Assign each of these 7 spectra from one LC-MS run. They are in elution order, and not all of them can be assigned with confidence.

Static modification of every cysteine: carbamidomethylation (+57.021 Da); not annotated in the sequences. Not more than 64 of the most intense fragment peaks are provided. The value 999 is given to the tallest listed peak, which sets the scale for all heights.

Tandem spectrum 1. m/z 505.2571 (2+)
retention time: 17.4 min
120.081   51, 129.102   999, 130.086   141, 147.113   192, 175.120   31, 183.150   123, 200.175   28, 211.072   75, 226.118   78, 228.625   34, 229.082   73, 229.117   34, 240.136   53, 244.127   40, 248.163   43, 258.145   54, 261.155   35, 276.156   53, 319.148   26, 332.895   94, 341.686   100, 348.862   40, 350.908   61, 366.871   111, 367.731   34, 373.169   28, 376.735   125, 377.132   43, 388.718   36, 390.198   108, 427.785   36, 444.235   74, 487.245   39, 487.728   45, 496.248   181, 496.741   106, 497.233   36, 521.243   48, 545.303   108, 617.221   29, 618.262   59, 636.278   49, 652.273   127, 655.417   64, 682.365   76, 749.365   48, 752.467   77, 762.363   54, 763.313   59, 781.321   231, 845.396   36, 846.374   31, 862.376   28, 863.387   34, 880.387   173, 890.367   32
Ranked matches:
- [Acetyl]-EGVHGGGLNK (fair)
Ions assigned:
- 147.113: y1 +K
- 261.155: y2 +N
- 545.303: y6
- 682.365: y7 +H
- 341.686: y7++
- 229.082: b2 +[Acetyl]-EG
- 636.278: b7
- 749.365: b8 +L
- 863.387: b9 +N
- 129.102: y1-H2O
- 130.086: y1-NH3
- 244.127: y2-NH3
- 211.072: b2-H2O
- 618.262: b7-H2O
- 845.396: b9-H2O
- 846.374: b9-NH3
- 496.248: precursor-H2O++
- 496.741: precursor-NH3++

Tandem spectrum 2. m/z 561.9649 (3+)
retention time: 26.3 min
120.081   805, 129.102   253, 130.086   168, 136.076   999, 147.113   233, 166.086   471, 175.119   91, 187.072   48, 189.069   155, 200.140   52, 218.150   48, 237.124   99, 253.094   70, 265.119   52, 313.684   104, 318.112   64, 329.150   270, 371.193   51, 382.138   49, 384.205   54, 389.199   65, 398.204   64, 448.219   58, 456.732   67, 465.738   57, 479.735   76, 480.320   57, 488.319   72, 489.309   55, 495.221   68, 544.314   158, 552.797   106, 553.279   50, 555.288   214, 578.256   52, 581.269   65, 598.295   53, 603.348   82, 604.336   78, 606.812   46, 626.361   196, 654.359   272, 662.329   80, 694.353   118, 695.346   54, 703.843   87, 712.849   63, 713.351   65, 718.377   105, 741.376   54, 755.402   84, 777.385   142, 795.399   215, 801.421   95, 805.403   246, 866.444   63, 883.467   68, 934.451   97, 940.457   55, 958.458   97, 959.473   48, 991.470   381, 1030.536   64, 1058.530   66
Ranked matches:
- [Acetyl]-LRENVFQEHQTLK (tentative)
Ions assigned:
- 147.113: y1 +K
- 489.309: y4 +QTL
- 626.361: y5 +H
- 313.684: y5++
- 755.402: y6 +E
- 883.467: y7 +Q
- 1030.536: y8 +F
- 555.288: b4
- 654.359: b5 +V
- 801.421: b6 +F
- 1058.530: b8 +QE
- 598.295: b9++ +H
- 662.329: b10++ +Q
- 712.849: b11++ +T
- 129.102: y1-H2O
- 130.086: y1-NH3
- 866.444: y7-NH3
- 456.732: b7-NH3++
- 703.843: b11-H2O++
- 120.081: F immonium
- 713.351: b11++ isotope

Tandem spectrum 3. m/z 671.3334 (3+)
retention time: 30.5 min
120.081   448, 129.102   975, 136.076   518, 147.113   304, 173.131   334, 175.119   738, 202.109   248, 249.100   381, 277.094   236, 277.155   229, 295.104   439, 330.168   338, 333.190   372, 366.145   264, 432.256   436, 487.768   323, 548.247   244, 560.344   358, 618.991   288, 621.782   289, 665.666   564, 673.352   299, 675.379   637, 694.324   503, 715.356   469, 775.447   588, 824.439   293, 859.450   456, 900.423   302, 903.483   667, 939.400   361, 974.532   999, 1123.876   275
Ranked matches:
- [Acetyl]-DHASIQMNVAEVDKVTGR (good)
Molecular formula: C83H138N26O30S
Theoretical neutral mass: 2010.9793 Da
Organism: Homo sapiens
Order taken from the database: S4-Q6, M7-N8, E11-V12, T16-G17
Ions assigned:
- 175.119: y1 +R
- 333.190: y3 +TG
- 432.256: y4 +V
- 560.344: y5 +K
- 675.379: y6 +D
- 903.483: y8 +EV
- 974.532: y9 +A
- 487.768: y9++
- 859.450: y16++
- 618.991: y17+++ +H
- 295.104: b2 +[Acetyl]-DH
- 366.145: b3 +A
- 694.324: b6 +SIQ
- 939.400: b8 +MN
- 715.356: y13-NH3++
- 277.094: b2-H2O
- 548.247: b5-H2O
- 665.666: precursor-NH3+++

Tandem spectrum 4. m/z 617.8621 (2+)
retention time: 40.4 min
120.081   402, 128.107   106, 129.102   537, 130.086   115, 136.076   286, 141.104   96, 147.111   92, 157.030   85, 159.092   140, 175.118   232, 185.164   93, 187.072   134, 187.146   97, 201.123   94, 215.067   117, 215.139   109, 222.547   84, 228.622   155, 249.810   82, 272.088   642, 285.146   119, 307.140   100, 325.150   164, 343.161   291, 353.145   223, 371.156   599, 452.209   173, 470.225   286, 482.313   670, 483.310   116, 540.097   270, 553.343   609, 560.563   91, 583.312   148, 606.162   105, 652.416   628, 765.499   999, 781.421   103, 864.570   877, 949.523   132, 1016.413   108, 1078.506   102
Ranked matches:
- [Acetyl]-GDGVVLVAPPLR (fair)
Ions assigned:
- 175.118: y1 +R
- 482.313: y4 +PPL
- 553.343: y5 +A
- 652.416: y6 +V
- 765.499: y7 +L
- 864.570: y8 +V
- 215.067: b2 +[Acetyl]-GD
- 272.088: b3 +G
- 371.156: b4 +V
- 470.225: b5 +V
- 583.312: b6 +L
- 353.145: b4-H2O
- 452.209: b5-H2O
- 187.072: a2
- 343.161: a4

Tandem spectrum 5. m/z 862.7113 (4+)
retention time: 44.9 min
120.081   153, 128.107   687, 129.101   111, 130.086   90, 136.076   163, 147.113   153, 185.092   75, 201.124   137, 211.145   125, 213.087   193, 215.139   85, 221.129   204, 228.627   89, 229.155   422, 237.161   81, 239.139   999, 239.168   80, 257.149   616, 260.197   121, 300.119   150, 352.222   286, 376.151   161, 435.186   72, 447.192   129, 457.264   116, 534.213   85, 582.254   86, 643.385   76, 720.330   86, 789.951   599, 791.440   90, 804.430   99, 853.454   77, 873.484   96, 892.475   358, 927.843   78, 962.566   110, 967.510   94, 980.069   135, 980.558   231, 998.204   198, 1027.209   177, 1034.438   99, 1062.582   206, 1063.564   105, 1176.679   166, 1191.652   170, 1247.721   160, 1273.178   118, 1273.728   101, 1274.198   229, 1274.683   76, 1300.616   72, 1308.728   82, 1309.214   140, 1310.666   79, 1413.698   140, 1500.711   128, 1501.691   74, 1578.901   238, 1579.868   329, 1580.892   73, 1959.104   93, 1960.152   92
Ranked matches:
- [Acetyl]-LTISPDYAYGATGHPGIIPPHATLVFDVELLK (speculative)
Ions assigned:
- 147.113: y1 +K
- 260.197: y2 +L
- 962.566: y8
- 1176.679: y10 +TL
- 1247.721: y11 +A
- 1578.901: y14 +PPH
- 789.951: y14++
- 1959.104: y18
- 980.069: y18++
- 1191.652: y23++
- 1273.178: y24++ +Y
- 1308.728: y25++ +A
- 257.149: b2 +[Acetyl]-LT
- 457.264: b4 +IS
- 1063.564: b30+++
- 129.101: y1-H2O
- 130.086: y1-NH3
- 239.139: b2-H2O
- 352.222: b3-H2O
- 128.107: a1
- 229.155: a2
- 185.092: int. SP
- 201.124: int. IS
- 211.145: int. IP
- 213.087: int. PD
- 215.139: int. TI
- 300.119: int. SPD
- 376.151: int. PDY
- 120.081: F immonium
- 136.076: Y immonium

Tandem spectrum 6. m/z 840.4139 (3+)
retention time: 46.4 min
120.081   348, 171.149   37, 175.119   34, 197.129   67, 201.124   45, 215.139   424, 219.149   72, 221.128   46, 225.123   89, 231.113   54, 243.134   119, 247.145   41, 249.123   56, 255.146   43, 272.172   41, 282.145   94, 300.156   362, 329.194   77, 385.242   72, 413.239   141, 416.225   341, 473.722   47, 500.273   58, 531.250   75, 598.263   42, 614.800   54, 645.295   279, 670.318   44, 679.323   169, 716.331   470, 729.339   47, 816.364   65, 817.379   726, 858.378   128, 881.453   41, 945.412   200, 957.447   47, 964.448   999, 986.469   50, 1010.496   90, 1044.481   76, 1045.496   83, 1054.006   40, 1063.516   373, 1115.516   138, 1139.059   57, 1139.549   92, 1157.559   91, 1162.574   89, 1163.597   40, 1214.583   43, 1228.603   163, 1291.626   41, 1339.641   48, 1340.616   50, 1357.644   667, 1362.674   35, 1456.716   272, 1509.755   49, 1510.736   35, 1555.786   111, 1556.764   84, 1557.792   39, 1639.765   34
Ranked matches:
- [Acetyl]-SLGISPFHEFAEVVFTANDSGPR (good)
Molecular formula: C114H167N29O36
Theoretical neutral mass: 2518.2129 Da
Organism: Bos taurus
Order taken from the database: S1-L2, P6-H8
Ions assigned:
- 175.119: y1 +R
- 272.172: y2 +P
- 329.194: y3 +G
- 416.225: y4 +S
- 531.250: y5 +D
- 645.295: y6 +N
- 716.331: y7 +A
- 817.379: y8 +T
- 964.448: y9 +F
- 1063.516: y10 +V
- 1162.574: y11 +V
- 1291.626: y12 +E
- 1362.674: y13 +A
- 1054.006: y19++
- 1139.059: y21++ +GI
- 243.134: b2 +[Acetyl]-SL
- 300.156: b3 +G
- 413.239: b4 +I
- 500.273: b5 +S
- 881.453: b8 +PFH
- 1010.496: b9 +E
- 1157.559: b10 +F
- 1228.603: b11 +A
- 614.800: b11++
- 1357.644: b12 +E
- 679.323: b12++
- 1456.716: b13 +V
- 1555.786: b14 +V
- 255.146: y2-NH3
- 473.722: y9-H2O++
- 1045.496: y10-H2O
- 225.123: b2-H2O
- 282.145: b3-H2O
- 1139.549: b10-H2O
- 1339.641: b12-H2O
- 670.318: b12-H2O++
- 986.469: b18-NH3++
- 1115.516: b21-H2O++
- 215.139: a2
- 385.242: a4
- 201.124: int. IS
- 219.149: int. VF-CO
- 221.128: int. FT-CO
- 231.113: int. FT-H2O
- 247.145: int. VF
- 249.123: int. FT
- 729.339: int. PFHEFA
- 120.081: F immonium

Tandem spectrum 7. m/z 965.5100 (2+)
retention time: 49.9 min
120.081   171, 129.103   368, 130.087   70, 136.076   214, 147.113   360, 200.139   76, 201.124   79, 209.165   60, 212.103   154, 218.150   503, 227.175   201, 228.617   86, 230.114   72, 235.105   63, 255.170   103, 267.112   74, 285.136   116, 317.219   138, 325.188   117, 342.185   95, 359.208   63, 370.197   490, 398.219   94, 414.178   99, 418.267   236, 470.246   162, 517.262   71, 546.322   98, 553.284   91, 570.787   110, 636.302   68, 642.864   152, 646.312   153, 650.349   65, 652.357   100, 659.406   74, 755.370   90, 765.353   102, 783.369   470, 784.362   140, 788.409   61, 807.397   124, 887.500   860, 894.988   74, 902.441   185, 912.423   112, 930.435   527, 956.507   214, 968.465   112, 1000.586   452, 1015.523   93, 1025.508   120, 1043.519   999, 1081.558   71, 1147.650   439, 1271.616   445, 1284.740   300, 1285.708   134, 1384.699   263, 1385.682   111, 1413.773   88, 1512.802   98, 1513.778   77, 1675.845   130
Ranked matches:
- [Acetyl]-VLDFEHFLPMLQTVAK (good)
Molecular formula: C91H140N20O24S
Theoretical neutral mass: 1929.0070 Da
Organism: Homo sapiens
Order taken from the database: none
Ions assigned:
- 147.113: y1 +K
- 218.150: y2 +A
- 317.219: y3 +V
- 418.267: y4 +T
- 546.322: y5 +Q
- 659.406: y6 +L
- 887.500: y8 +PM
- 1000.586: y9 +L
- 1147.650: y10 +F
- 642.864: y11++ +H
- 1413.773: y12 +E
- 1675.845: y14 +DF
- 894.988: y15++ +L
- 255.170: b2 +[Acetyl]-VL
- 370.197: b3 +D
- 517.262: b4 +F
- 646.312: b5 +E
- 783.369: b6 +H
- 930.435: b7 +F
- 1043.519: b8 +L
- 570.787: b9++ +P
- 1271.616: b10 +M
- 636.302: b10++
- 1384.699: b11 +L
- 807.397: b13++ +QT
- 129.103: y1-H2O
- 130.087: y1-NH3
- 200.139: y2-H2O
- 201.124: y2-NH3
- 765.353: b6-H2O
- 912.423: b7-H2O
- 1025.508: b8-H2O
- 227.175: a2
- 755.370: a6
- 902.441: a7
- 1015.523: a8
- 956.507: precursor-H2O++
- 212.103: int. QT-H2O
- 230.114: int. QT
- 285.136: int. HF
- 342.185: int. LPM
- 398.219: int. HFL
- 414.178: int. FEH
- 470.246: int. PMLQ
- 120.081: F immonium

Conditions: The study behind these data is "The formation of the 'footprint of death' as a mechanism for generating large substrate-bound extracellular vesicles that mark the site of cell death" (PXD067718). Sample: Homo sapiens. Conditions of this sample: strain: A431; treatment: BH3-mimetic cocktail (ABT-737 plus S63845); dose: 2.5 µM ABT-737, 0.5 µM S63845. Digestion was done with trypsin. Acquisition: HCD on Orbitrap Eclipse.